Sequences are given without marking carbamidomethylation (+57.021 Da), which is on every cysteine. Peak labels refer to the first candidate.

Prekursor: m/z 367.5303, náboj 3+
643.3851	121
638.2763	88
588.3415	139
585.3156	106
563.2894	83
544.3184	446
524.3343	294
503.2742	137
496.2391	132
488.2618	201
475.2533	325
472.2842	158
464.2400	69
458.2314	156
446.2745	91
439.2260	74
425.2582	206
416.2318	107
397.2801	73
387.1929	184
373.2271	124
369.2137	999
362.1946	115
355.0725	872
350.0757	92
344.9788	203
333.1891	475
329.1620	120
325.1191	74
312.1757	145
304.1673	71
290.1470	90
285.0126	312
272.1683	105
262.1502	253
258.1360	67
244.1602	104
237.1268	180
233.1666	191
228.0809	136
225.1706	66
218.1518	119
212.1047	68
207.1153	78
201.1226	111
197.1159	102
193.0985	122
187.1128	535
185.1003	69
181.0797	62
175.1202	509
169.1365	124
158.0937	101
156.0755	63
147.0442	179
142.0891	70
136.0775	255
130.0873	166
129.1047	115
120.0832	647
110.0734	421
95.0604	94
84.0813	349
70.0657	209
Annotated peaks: 70.0657 = Imm-P, 84.0813 = Imm-K-NH3, 158.0937 = y1-NH3, 175.1202 = y1, 258.1360 = y5^2, 304.1673 = y2, 458.2314 = b5
Match: LEASGKGPGER
Estimated confidence: 70%
Next best: other - 30%
Measured neutral mass: 1099.569 Da

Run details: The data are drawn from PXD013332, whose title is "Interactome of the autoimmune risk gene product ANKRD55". Sample organism: Homo sapiens. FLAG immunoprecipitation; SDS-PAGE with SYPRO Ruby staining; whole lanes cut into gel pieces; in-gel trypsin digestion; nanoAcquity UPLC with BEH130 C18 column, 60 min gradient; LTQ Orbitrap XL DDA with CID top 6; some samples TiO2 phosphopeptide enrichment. Sample conditions: strain: HEK293; material: cells; genotype: overexpression of FLAG-ANKRD55 isoform 001; extract: total protein extract, FLAG immunoprecipitate; method: nanoLC-MS/MS, LTQ Orbitrap XL, DDA CID. The digestion used trypsin. How were the ions fragmented? By CID.